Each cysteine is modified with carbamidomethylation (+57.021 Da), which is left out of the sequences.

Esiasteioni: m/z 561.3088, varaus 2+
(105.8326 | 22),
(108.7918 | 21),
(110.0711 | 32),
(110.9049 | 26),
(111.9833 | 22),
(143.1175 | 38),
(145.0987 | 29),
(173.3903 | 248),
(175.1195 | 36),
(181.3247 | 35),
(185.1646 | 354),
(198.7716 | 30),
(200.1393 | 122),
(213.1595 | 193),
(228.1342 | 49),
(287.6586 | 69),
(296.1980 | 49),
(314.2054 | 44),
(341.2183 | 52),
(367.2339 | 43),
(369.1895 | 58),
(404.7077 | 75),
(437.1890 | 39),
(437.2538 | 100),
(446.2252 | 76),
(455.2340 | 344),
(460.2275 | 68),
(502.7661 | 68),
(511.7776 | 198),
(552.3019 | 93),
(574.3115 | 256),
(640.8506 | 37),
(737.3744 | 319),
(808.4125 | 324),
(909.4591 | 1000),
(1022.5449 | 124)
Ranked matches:
- VLTAYHYVR, 99%
Modifications: none | Error: +0.1 ppm | Cleavages seen: 7 of 8 | From protein: Lipoprotein LprG (FEAC_11590, A0A0D8FUR9) | Residues: 44-52 | Organism: Ferrimicrobium acidiphilum | Order taken from the database: Y7-V8
Explained peaks:
m/z 110.0711: imm. H
m/z 175.1195: y1
m/z 185.1646: a2
m/z 213.1595: b2
m/z 287.6586: y4++
m/z 296.1980: b3-H2O
m/z 314.2054: b3
m/z 367.2339: b4-H2O
m/z 369.1895: y5++
m/z 404.7077: y6++
m/z 437.2538: y3
m/z 446.2252: y7-H2O++
m/z 455.2340: y7++
m/z 502.7661: y8-H2O++
m/z 511.7776: y8++
m/z 552.3019: p-H2O++
m/z 574.3115: y4
m/z 737.3744: y5
m/z 808.4125: y6
m/z 909.4591: y7
m/z 1022.5449: y8

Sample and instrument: Species: Ferrimicrobium acidiphilum DSM 19497. Experimental condition: run type: fraction series; strain: DSM 19497; material: cells; fraction: basic reverse phase fraction 11. Proteolytic enzyme: trypsin. The fragmentation method was HCD, and the measurements were made on Orbitrap Fusion.